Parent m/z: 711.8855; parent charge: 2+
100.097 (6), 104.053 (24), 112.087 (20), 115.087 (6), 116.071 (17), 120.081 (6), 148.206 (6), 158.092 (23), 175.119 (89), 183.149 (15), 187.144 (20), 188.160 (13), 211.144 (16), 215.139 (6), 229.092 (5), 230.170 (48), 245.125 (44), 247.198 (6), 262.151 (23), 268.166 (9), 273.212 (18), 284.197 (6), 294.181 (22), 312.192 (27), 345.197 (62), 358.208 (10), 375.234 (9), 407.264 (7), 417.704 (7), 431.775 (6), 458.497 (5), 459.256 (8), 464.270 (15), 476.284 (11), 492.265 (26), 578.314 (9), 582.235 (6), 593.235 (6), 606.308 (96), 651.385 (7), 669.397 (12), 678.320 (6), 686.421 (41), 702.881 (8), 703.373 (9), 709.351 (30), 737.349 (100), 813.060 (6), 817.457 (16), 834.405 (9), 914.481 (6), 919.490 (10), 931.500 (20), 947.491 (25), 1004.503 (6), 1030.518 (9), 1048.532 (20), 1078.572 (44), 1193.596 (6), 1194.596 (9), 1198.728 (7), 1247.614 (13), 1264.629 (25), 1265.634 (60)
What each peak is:
y1 +R 175.119
y2 +S 262.151
y3 +I 375.234
y4 +T 476.284
y6 +PL 686.421
y7 +M 817.457
y8 +N 931.500
y9 +F 1078.572
b1 +(tmt)-D 345.197
b2 +F 492.265
b3 +N 606.308
b4 +M 737.349
b5 +P 834.405
b6 +L 947.491
b7 +T 1048.532
y1-NH3 158.092
y2-NH3 245.125
y3-NH3 358.208
y4-NH3 459.256
y6-NH3 669.397
y8-NH3 914.481
b7-H2O 1030.518
a2 464.270
a3 578.314
a4 709.351
a6 919.490
p-H2O(2+) 702.881
p-NH3(2+) 703.373
int(PL-CO) 183.149
int(LT-CO) 187.144
int(PL) 211.144
int(LT) 215.139
int(PLT-H2O) 294.181
int(PLT) 312.192
imm M 104.053
imm R-NH3 112.087
imm F 120.081
tag ion 230.170
Sequences that fit:
1. (tmt)-DFNMPLTISR - very high, 99%
Elemental formula: C60[13C]4H104N15[15N]O18S
Share of listed intensity explained: 78%
Bonds covered: 9 of 9
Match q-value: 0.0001
Protein match: LIM domain binding 3 (LDB3, A0A5F9D453)
Location: 22-31
Protein's organism: Oryctolagus cuniculus
Residues the ladder does not order: none

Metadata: Species of origin: Oryctolagus cuniculus. Experimental condition: strain: New Zealand White; material: left ventricular myocardium; tmt channels: daunorubicin-treated and saline control, 3 animals each. The enzyme used for digestion was trypsin. Fragment spectra were generated by HCD and measured on Q Exactive.